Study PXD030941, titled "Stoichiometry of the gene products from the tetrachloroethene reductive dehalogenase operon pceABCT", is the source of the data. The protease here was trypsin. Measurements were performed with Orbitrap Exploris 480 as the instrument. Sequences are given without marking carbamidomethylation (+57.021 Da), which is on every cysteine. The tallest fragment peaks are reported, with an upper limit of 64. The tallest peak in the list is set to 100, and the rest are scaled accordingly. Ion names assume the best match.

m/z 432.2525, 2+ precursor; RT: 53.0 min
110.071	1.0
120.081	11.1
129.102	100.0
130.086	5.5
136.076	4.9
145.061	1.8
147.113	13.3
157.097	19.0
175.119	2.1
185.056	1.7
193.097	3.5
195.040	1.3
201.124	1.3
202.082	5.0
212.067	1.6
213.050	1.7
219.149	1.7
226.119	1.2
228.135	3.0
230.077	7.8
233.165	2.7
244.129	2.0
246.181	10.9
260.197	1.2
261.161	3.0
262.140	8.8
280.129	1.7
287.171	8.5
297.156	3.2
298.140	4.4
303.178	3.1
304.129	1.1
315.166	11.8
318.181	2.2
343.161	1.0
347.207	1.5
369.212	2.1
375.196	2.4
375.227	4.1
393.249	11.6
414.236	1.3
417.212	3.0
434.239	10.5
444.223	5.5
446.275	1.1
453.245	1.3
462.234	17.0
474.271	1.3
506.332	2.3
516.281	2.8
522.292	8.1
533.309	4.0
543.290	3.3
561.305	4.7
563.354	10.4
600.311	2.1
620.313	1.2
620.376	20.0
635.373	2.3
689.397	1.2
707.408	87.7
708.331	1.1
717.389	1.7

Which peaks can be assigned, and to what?
120.081 = imm(F) | 129.102 = a2 | 130.086 = y1-NH3 | 145.061 = internal-SG | 147.113 = y1 | 157.097 = b2 | 202.082 = internal-SGG | 226.119 = b3-H2O | 228.135 = internal-GGL | 233.165 = internal-LF-CO | 244.129 = b3 | 246.181 = y2 | 261.161 = internal-LF | 315.166 = internal-SGGL | 318.181 = internal-GLF | 393.249 = y3 | 453.245 = b6-H2O | 506.332 = y4 | 563.354 = y5 | 600.311 = b7-H2O | 620.376 = y6 | 689.397 = y7-H2O | 707.408 = y7 | 717.389 = b8

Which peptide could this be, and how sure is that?
#1 GVSGGLFVK (0.99)